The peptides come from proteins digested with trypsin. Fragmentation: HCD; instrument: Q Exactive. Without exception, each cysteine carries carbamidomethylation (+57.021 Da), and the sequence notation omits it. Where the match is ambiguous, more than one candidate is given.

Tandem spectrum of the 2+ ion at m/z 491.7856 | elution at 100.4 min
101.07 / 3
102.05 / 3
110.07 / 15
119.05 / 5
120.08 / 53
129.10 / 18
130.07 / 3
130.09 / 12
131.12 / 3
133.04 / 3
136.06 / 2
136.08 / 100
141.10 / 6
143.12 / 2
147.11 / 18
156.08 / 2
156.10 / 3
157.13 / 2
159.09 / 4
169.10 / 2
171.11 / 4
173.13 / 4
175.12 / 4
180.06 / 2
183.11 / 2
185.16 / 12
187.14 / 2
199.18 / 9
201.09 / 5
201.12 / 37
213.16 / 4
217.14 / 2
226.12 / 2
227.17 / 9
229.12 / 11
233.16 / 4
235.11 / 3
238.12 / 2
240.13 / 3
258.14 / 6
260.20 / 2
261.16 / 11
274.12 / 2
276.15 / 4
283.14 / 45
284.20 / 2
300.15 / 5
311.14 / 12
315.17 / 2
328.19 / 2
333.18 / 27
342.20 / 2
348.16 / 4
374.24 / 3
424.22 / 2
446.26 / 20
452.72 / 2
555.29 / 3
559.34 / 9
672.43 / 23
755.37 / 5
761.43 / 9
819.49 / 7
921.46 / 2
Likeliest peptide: YFLLIGEK (confident)
PTMs: none; Calculated mass: 981.5535 Da; Explained intensity: 69%; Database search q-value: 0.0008; Measured neutral mass: 981.557 Da
Peak annotations:
102.05: immonium E
120.08: immonium F
129.10: y1-H2O
130.09: y1-NH3
136.08: immonium Y
143.12: int(IG-CO)
147.11: y1
171.11: int(IG)
199.18: int(LL-CO)
227.17: int(LL)
233.16: int(FL-CO)
258.14: y2-H2O
261.16: int(FL)
276.15: y2
283.14: a2
284.20: int(LIG)
300.15: int(IGE)
311.14: b2
315.17: y3-H2O
333.18: y3
374.24: int(FLL)
424.22: b3
446.26: y4
559.34: y5
672.43: y6
819.49: y7